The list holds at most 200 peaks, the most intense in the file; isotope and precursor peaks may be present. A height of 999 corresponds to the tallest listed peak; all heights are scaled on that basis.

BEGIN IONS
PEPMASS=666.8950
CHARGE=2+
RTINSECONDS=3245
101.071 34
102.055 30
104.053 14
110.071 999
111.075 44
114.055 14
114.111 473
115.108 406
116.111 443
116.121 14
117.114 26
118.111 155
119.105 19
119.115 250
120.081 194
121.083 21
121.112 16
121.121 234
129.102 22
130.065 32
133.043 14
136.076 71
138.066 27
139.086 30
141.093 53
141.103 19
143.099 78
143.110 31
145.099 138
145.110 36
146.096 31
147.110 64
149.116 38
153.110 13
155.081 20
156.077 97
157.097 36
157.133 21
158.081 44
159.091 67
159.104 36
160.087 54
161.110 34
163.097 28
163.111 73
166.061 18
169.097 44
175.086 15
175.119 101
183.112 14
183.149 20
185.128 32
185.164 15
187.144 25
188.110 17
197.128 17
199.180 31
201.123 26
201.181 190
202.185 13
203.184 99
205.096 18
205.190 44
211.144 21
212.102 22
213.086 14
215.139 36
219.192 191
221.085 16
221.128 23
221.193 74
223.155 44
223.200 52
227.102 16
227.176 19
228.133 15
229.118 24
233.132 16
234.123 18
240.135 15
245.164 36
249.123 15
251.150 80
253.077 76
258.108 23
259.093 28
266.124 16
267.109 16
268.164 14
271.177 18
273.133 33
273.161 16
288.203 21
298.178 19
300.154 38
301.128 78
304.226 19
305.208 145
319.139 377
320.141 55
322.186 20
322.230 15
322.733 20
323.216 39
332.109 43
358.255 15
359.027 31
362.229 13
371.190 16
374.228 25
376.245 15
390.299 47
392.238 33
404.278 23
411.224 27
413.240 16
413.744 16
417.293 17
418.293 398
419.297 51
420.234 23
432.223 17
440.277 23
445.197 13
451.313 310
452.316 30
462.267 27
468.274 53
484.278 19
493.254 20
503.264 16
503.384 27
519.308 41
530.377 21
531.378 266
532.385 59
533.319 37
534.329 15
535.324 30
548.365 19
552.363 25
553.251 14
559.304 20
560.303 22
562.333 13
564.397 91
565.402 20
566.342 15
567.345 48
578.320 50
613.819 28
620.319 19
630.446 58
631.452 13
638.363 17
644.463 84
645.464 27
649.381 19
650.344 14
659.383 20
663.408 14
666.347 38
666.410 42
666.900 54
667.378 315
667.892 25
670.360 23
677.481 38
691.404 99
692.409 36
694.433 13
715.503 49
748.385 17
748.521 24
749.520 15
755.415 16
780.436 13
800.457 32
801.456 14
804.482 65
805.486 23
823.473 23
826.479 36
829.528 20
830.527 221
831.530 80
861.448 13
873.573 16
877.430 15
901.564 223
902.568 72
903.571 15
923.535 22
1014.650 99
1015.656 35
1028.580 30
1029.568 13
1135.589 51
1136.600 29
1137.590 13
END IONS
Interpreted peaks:
imm. H 110.071
imm. H iso1 111.075
tag reporter 114.111
tag reporter 115.108
tag reporter 116.111
tag reporter 116.121
tag reporter 117.114
tag reporter 118.111
tag reporter 119.105
tag reporter 119.115
tag reporter 121.112
tag reporter 121.121
imm. Y 136.076
int LA-CO 157.133
int LA 185.128
int IL-CO 199.180
int LH-CO 223.155
int IL 227.176
int LH 251.150
int ADA 258.108
int LAD 300.154
y2-H2O+ 301.128
y2+ 319.139
y2+ iso1 320.141
int ALH 322.186
int LADA 371.190
a1+ 390.299
int ILAD 413.240
b1+ 418.293
b1+ iso1 419.297
y3+ 432.223
y4+ 503.264
a2+ 503.384
b2+ 531.378
b2+ iso1 532.385
b8-H2O++ 567.345
b3+ 644.463
b3+ iso1 645.464
b4+ 715.503
b5+ 830.527
b5+ iso1 831.530
a6+ 873.573
b6+ 901.564
b6+ iso1 902.568
b6+ iso2 903.571
b7+ 1014.650
b7+ iso1 1015.656
Candidate peptides: {"[+304.2054]-LILADALHY": 0.99}
Precursor mass error: -0.1 ppm | Cleavages seen: 7 of 8 | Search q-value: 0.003 | Order taken from the database: H8-Y9

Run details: The sample was prepared from Penaeus vannamei. Experimental condition: material: hepatopancreas; treatment: white spot syndrome virus infection; time: 12 h post infection. Proteins were subjected to digestion with trypsin. The instrument in this experiment was Q Exactive HF.